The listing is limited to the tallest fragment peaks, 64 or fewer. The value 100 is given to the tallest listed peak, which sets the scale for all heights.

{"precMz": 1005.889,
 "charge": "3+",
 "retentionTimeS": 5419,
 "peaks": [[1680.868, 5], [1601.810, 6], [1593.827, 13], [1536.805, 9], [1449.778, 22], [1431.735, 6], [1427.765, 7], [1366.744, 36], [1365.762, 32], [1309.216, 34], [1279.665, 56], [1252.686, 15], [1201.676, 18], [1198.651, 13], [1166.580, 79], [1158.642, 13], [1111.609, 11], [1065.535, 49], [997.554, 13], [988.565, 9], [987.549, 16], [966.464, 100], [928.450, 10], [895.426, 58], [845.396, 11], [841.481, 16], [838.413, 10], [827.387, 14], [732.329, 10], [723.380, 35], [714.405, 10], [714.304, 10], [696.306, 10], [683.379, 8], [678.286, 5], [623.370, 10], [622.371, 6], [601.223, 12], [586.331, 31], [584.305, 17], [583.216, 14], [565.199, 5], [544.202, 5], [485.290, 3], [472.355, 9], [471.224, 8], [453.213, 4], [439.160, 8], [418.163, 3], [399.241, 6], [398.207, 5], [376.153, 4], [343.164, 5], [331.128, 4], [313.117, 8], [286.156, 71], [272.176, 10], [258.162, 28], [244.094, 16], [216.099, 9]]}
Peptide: VWINTSDIILIGLRDYQDNKADVILK
Conf.: 60%
Alternatives: something else [40%]
Observed mass: 3014.645 Da
Fragment annotation:
* 258.16 = a2
* 286.16 = b2
* 399.24 = b3
* 472.36 = y4
* 987.55 = y17 2+
* 1201.68 = y21 2+
* 1309.22 = y23 2+
* 1365.76 = y24 2+
* 1449.78 = y25-H2O 2+

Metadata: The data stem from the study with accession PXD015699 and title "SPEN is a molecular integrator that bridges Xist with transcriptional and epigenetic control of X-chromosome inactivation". The sample under study is from Mus musculus. The sample: material: nuclear extract; extract: GFP-trap immunoprecipitate. Digestion protease: trypsin. Fragmentation: HCD; instrument: Q Exactive HF-X.